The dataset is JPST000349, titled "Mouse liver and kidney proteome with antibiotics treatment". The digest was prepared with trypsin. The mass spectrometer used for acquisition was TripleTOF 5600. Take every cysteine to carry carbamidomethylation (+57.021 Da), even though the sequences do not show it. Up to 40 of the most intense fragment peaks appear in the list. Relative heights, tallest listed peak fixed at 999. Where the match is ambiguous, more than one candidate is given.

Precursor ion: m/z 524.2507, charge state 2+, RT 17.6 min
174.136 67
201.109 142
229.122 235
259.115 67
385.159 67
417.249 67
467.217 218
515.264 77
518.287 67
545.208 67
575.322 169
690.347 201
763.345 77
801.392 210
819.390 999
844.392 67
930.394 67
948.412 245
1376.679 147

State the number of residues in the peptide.
Peptide length = 9 residues.

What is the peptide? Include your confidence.
VEEDGTLER - near certain

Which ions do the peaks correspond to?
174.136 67 unassigned
201.109 142 unassigned
229.122 235 b2
259.115 67 unassigned
385.159 67 unassigned
417.249 67 y3
467.217 218 unassigned
515.264 77 unassigned
518.287 67 y4
545.208 67 unassigned
575.322 169 y5
690.347 201 y6
763.345 77 unassigned
801.392 210 y7-H2O
819.390 999 y7
844.392 67 unassigned
930.394 67 unassigned
948.412 245 y8
1376.679 147 unassigned

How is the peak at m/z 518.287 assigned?
Ion: y4. m/z: 518.287. Corresponds to the last 4 residues (TLER), charge 1+.

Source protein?
Sodium- and chloride-dependent GABA transporter 2 (Slc6a13, P31649), residues 24 to 32.

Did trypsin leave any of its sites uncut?
No site was missed.